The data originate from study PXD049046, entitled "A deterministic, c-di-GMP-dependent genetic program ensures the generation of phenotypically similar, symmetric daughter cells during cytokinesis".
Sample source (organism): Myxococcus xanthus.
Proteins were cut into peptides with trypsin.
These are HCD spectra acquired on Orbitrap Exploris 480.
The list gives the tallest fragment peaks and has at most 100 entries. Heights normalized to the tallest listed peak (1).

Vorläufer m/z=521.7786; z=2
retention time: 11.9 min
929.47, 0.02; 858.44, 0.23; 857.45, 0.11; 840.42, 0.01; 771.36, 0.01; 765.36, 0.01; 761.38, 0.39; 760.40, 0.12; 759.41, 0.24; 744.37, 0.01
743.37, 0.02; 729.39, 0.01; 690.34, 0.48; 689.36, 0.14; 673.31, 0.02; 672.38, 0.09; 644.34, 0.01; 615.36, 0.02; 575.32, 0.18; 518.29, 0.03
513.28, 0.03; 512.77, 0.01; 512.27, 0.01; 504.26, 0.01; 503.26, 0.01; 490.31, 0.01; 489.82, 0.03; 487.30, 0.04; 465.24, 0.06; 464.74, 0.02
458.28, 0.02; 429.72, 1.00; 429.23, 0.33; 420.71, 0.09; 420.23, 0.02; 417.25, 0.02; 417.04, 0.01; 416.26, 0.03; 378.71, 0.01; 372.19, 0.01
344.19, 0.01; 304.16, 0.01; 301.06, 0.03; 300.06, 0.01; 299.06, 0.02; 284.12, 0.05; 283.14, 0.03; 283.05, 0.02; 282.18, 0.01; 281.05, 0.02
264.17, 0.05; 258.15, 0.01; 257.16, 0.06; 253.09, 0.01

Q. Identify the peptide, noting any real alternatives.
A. LAPAN[+0.9840]GTLER
Estimated probability: 0.98
Alternatives: n/a

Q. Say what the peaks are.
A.
mz,ion
304.16,y2
417.25,y3
518.29,y4
575.32,y5
690.34,y6
761.38,y7
858.44,y8
429.72,y8 2+
929.47,y9
465.24,y9 2+
282.18,b3
743.37,y7-H2O
372.19,y7-H2O 2+
840.42,y8-H2O
420.71,y8-H2O 2+
264.17,b3-H2O
284.12,internal PAN[+0.9840]

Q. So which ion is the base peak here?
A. m/z 429.72 = y8 2+; the last 8 residues (PANGTLER), charge 2+.